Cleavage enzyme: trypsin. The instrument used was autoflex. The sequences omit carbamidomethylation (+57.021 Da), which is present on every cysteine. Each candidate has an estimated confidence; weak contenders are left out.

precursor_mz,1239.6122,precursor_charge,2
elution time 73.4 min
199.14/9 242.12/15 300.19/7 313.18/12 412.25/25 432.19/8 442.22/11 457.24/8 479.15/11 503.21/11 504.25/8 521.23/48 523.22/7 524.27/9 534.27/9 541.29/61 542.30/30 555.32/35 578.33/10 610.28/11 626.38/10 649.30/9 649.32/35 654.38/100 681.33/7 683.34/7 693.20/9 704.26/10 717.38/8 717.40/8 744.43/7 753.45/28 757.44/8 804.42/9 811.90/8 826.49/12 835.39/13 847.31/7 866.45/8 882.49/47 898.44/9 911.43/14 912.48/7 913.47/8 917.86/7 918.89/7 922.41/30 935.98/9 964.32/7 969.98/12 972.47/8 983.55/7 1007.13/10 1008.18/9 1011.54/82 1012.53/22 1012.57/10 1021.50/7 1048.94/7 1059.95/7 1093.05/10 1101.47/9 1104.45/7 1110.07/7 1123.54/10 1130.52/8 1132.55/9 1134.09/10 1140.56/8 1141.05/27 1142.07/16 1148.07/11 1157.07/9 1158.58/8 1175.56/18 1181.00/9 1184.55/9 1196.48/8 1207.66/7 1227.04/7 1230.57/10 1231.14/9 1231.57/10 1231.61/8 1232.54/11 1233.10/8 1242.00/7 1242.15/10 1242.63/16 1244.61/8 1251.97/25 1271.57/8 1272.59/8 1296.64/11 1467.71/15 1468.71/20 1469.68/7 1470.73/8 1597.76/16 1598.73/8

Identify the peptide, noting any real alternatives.
#1 VVNVEIVEEPVSYVSGEKPEEF (99%)

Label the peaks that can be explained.
y4 at 521.23, y5 at 649.32, y7 at 835.39, y8 at 922.41, y9 at 1021.50, y10 at 1184.55, y11 at 1271.57, y13 at 1467.71, y20²⁺ at 1140.56, b3 at 313.18, b4 at 412.25, b5 at 541.29, b6 at 654.38, b7 at 753.45, b8 at 882.49, b9 at 1011.54, b11 at 1207.66, b21²⁺ at 1157.07, y4-H2O at 503.21, b5-NH3 at 524.27, b21-H2O²⁺ at 1148.07, y13+i at 1468.71

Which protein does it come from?
Synemin (SYNM, O15061), residues 743 to 764.

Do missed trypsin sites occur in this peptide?
None.

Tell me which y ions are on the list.
y4, y5, y7, y8, y9, y10, y11, y13 and y20.

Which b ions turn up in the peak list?
b3, b4, b5, b6, b7, b8, b9, b11 and b21.